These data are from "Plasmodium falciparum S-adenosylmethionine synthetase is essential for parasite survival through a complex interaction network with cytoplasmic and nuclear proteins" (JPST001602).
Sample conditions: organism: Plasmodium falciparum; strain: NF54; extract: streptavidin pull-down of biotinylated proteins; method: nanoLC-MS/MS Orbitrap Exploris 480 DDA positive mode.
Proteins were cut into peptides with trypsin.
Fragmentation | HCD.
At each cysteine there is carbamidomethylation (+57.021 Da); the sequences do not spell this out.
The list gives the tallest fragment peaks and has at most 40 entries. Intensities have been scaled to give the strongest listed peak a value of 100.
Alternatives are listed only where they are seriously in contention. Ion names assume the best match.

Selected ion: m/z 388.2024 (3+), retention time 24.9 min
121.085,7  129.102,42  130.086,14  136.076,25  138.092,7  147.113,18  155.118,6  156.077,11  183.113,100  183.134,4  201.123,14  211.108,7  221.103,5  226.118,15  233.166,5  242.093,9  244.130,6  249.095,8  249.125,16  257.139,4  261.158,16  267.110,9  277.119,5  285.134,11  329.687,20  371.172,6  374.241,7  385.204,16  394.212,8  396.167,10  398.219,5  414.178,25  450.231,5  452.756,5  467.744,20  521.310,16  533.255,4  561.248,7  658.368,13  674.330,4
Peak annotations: 147.11 = y1 +K; 261.16 = y2 +N; 374.24 = y3 +I; 521.31 = y4 +F; 658.37 = y5 +H; 329.69 = y5²⁺; 394.21 = y6²⁺ +E; 467.74 = y7²⁺ +F; 129.10 = y1-H2O; 130.09 = y1-NH3; 244.13 = y2-NH3; 385.20 = y6-H2O²⁺; 211.11 = b2-H2O; 201.12 = a2; 396.17 = int. FEH-H2O; 398.22 = int. HFI; 414.18 = int. FEH; 561.25 = int. FEHF
Possible sequences:
  EVFEHFINK: 0.99
PTMs: none
Formula: C55H79N13O15
Precursor error: +3.0 ppm
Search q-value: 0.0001
Precursor neutral mass: 1161.585 Da
Residues whose order the peaks leave open: E1-V2